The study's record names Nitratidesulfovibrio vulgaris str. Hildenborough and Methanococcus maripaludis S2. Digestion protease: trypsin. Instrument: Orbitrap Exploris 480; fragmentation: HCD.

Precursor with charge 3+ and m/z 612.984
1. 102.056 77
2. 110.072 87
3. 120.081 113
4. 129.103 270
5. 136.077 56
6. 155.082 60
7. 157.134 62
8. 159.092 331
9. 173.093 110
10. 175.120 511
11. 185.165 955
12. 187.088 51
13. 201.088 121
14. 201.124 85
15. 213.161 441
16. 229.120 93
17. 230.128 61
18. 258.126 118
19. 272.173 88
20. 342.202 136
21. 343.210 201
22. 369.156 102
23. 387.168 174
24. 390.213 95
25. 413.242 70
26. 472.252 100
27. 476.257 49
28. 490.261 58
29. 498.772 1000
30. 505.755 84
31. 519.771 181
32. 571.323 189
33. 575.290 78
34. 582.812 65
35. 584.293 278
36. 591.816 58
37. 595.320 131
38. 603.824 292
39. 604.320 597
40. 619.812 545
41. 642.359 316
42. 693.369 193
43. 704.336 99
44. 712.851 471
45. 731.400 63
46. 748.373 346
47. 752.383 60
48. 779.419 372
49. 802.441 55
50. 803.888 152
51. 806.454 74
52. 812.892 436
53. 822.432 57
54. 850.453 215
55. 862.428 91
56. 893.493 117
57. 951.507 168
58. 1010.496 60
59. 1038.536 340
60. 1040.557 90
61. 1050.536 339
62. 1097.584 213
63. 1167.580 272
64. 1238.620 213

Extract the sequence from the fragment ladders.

The precursor has m/z 612.984 and charge 3+, which gives a neutral mass of 1835.930 Da.

y series from the C-terminal end, starting value H2O + H+ (19.018):
y1 175.120: +156.102 = R
y2 272.173: +97.053 = P
y3 343.210: +71.037 = A
y4 472.252: +129.042 = E
y5 571.323: +99.071 = V
y6 642.359: +71.036 = A
y7 779.419: +137.060 = H
y8 850.453: +71.034 = A
y9 951.507: +101.054 = T
y10 1038.536: +87.029 = S
y11 1167.580: +129.044 = E
y12 1238.620: +71.040 = A
How far from the last y ion to MH+? 598.32 = a gap that this step does not resolve

b series read N-terminus first; origin at a proton (1.007):
b2 213.161: +212.154 = a gap that fits L/I + V (order open)
b3 342.202: +129.041 = E
b4 413.242: +71.040 = A

Between the cleavages of b 413.242 and y 1238.620, by the precursor mass: 186.08 = W

Partial sequence: [gap 212.154]EAWAESTAHAVEAPR.

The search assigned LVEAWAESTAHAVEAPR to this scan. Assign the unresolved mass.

212.154 Da is LV, whose residues add up to 212.152.
The whole peptide comes to 1835.917 Da, against 1835.930 measured.

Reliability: very high
Ion assignments: 102.056 is Imm-E | 110.072 is Imm-H | 155.082 is TA-H2O internal | 159.092 is Imm-W | 173.093 is TA internal | 175.120 is y_1 | 185.165 is a_2 | 201.088 is EA internal | 201.124 is VE-CO internal | 213.161 is b_2 | 229.120 is VE internal | 230.128 is AW-CO internal | 258.126 is AW internal | 272.173 is y_2 | 342.202 is b_3 | 343.210 is y_3 | 369.156 is EAW-H2O internal | 387.168 is EAW internal | 390.213 is y_7²⁺ | 413.242 is b_4 | 472.252 is y_4 | 476.257 is y_9²⁺ | 519.771 is y_10²⁺ | 571.323 is y_5 | 575.290 is y_11-H2O²⁺ | 584.293 is y_11²⁺ | 619.812 is y_12²⁺ | 642.359 is y_6 | 704.336 is y_13-NH3²⁺ | 712.851 is y_13²⁺ | 748.373 is y_14²⁺ | 779.419 is y_7 | 803.888 is y_15-H2O²⁺ | 812.892 is y_15²⁺ | 850.453 is y_8 | 862.428 is y_16²⁺ | 951.507 is y_9 | 1038.536 is y_10 | 1167.580 is y_11 | 1238.620 is y_12